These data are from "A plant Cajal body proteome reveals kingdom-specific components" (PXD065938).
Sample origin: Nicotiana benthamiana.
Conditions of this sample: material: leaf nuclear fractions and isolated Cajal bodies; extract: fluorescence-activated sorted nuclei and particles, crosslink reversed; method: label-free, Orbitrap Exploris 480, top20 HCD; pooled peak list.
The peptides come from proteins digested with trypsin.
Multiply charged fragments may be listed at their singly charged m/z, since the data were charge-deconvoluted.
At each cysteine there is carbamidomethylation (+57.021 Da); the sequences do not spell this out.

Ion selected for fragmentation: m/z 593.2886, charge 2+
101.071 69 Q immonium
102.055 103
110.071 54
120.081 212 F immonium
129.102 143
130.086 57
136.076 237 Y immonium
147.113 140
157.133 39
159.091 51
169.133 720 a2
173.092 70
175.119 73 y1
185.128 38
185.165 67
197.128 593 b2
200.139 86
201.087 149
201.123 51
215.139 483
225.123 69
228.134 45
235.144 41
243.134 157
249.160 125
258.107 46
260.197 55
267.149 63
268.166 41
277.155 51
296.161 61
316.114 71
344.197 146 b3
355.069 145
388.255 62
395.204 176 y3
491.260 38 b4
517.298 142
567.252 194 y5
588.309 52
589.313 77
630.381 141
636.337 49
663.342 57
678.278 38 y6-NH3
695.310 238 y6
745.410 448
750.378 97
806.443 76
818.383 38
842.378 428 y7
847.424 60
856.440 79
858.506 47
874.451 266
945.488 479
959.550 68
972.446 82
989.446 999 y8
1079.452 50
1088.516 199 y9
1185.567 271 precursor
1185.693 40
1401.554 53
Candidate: PVFFQGDYGR (0.99)
Bonds covered: 7 of 9; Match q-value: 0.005; Order not shown by the fragments: G6-D7, Y8-G9